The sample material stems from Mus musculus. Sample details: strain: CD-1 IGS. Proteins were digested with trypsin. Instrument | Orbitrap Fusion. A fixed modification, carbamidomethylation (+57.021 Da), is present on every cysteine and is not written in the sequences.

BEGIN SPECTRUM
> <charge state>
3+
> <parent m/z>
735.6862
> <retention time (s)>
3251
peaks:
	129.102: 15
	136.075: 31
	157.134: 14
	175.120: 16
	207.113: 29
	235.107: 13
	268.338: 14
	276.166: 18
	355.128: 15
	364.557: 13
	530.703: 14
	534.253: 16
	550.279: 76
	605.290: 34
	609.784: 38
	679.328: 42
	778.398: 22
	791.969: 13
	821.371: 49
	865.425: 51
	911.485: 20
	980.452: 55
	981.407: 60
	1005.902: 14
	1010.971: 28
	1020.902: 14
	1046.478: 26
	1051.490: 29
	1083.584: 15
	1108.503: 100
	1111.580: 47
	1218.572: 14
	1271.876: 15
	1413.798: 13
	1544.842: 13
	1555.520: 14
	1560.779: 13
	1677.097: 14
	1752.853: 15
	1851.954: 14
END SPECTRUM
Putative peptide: LAEQLRAEAELCSEAEETR (confident, 99%)
PTMs: only the fixed ones
Calculated monoisotopic mass: 2204.0379 Da
Precursor mass error: -0.5 ppm
Protein match: Myosin-14 (Myh14, Q6URW6)
Observed mass: 2204.037 Da
Residues the ladder does not order: E3-E8, A9-E10, S13-E14
Labelled peaks: 981.407 y8, 821.371 y7, 1111.580 b10, 605.290 y5, 1010.971 y17++, 1046.478 y18++, 911.485 b8, 276.166 y2, 175.120 y1, 534.253 y4, 1083.584 a10, 157.134 a2
Further peaks fit a co-eluting peptide: YAQGADSVEPMFR, 2+, precursor 735.84. Ions: 235.107 b2, 550.279 y4, 679.328 y5, 778.398 y6, 865.425 y7, 980.452 y8, 1051.490 y9